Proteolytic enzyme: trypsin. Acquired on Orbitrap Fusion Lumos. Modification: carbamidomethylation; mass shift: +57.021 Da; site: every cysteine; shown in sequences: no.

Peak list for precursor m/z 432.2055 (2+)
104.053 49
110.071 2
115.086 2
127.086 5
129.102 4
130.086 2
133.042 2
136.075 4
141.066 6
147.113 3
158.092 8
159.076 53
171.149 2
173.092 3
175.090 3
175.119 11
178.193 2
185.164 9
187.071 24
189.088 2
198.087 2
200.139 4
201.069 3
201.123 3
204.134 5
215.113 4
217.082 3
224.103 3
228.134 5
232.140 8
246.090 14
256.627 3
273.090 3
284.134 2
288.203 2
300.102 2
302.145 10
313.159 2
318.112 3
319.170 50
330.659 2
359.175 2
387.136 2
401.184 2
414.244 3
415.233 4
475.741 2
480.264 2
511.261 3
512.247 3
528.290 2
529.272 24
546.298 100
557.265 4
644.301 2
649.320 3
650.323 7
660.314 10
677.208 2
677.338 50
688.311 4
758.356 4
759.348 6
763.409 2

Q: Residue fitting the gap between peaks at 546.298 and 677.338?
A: The gap equals 131.040 and corresponds to methionine (M), which has a residue mass of 131.040.

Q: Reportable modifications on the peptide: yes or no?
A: No.

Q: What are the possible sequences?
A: DAMNLSGR, 95%

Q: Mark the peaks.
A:
  175.119 y1
  232.140 y2
  319.170 y3
  546.298 y5
  677.338 y6
  187.071 b2
  318.112 b3
  158.092 y1-NH3
  215.113 y2-NH3
  302.145 y3-NH3
  414.244 y4-H2O
  415.233 y4-NH3
  528.290 y5-H2O
  529.272 y5-NH3
  660.314 y6-NH3
  330.659 y6-NH3^2
  300.102 b3-H2O
  159.076 a2
  200.139 internal-NL-CO
  201.123 internal-LS
  228.134 internal-NL
  246.090 internal-MN
  359.175 internal-MNL
  104.053 immonium M

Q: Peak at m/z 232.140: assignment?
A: m/z 232.140 is due to y2, that is, the last 2 residues (GR), charge 1+.

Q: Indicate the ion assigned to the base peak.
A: m/z 546.298 is due to y5, that is, the last 5 residues (NLSGR), charge 1+.

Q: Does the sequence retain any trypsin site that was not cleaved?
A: There are none.